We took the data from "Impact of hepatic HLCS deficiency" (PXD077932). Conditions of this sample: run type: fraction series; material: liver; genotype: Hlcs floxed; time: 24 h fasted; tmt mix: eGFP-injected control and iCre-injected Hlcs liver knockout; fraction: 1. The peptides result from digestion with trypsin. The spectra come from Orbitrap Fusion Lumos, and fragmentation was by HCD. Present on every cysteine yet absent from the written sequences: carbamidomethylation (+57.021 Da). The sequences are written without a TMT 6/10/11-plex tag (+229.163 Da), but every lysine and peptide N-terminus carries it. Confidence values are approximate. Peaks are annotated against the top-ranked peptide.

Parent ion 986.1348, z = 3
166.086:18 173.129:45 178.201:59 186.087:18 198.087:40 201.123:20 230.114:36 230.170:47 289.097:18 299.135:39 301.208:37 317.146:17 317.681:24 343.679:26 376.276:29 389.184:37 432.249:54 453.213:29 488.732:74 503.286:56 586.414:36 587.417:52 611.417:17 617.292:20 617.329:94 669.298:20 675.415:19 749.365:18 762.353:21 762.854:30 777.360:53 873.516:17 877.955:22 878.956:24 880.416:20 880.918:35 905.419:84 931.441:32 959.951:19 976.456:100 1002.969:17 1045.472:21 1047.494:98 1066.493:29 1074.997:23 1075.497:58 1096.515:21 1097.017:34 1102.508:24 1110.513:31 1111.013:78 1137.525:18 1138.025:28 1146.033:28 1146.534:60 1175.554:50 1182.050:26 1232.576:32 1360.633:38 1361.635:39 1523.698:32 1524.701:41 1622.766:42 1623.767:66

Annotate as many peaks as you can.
{"y1+": 166.086, "SL-CO internal": 173.129, "AN internal": 186.087, "SL internal": 201.123, "TQ internal": 230.114, "intact tag": 230.170, "CQ internal": 289.097, "TQS-H2O internal": 299.135, "b1+": 301.208, "TQS internal": 317.146, "b2+": 432.249, "b3+": 503.286, "b4+": 617.329, "a5+": 749.365, "b5+": 777.360, "b14++": 880.416, "b14++ iso1": 880.918, "b6+": 905.419, "b7+": 976.456, "b17++": 1002.969, "b8+": 1047.494, "b19++": 1074.997, "b19++ iso1": 1075.497, "b20++": 1110.513, "b20++ iso1": 1111.013, "b21-NH3++": 1137.525, "b21-NH3++ iso1": 1138.025, "b21++": 1146.033, "b21++ iso1": 1146.534, "b9+": 1175.554, "b10+": 1232.576, "b11+": 1360.633, "b11+ iso1": 1361.635, "b12+": 1523.698, "b12+ iso1": 1524.701, "b13+": 1622.766, "b13+ iso1": 1623.767}

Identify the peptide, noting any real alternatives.
AMANCQAAQGQYVHTGSSGAAATQSLF (confident)

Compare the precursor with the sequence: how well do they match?
+0.7 ppm, based on a calculated m/z of 986.1342.

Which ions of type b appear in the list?
b1, b2, b3, b4, b5, b6, b7, b8, b9, b10, b11, b12, b13, b14, b17, b19, b20 and b21.

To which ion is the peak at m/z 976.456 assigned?
That peak, m/z 976.456, is b7+: the first 7 residues (AMANCQA), charge 1+.

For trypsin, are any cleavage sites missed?
Zero missed sites.